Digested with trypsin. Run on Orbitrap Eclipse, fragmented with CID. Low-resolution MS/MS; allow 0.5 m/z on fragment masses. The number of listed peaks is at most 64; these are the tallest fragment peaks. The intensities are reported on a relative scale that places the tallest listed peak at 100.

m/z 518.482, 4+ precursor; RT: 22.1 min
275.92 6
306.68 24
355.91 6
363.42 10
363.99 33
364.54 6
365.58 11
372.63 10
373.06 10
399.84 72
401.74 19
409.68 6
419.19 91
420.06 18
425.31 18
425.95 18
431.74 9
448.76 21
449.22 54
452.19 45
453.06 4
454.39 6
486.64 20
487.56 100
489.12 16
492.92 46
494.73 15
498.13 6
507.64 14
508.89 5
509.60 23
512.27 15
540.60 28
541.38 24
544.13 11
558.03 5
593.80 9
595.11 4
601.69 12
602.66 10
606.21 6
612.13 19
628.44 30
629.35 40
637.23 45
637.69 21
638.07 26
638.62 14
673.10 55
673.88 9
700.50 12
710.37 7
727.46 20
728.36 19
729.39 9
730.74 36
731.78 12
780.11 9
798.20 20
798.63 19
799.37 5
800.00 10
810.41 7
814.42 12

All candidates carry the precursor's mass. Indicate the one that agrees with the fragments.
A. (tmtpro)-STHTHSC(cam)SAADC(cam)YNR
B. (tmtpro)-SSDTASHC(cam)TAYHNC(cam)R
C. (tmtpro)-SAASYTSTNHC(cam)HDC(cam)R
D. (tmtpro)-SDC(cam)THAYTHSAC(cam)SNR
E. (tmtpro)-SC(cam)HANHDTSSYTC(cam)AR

Answer: A, (tmtpro)-STHTHSC(cam)SAADC(cam)YNR. Number of matched b and y ions: 23 for A, 3 for B, 2 for C, 6 for D and 3 for E.

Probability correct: 99%
Annotated peaks: 363.99 (a1 or y5^2) | 399.84 (y6^2) | 449.22 (b10^3) | 452.19 (y3) | 453.06 (y3+i) | 487.56 (b11^3) | 601.69 (b8^2) | 612.13 (y4) | 637.23 (b9^2) | 673.10 (b10^2) | 730.74 (b11^2) | 798.20 (y6) | 810.41 (b12^2)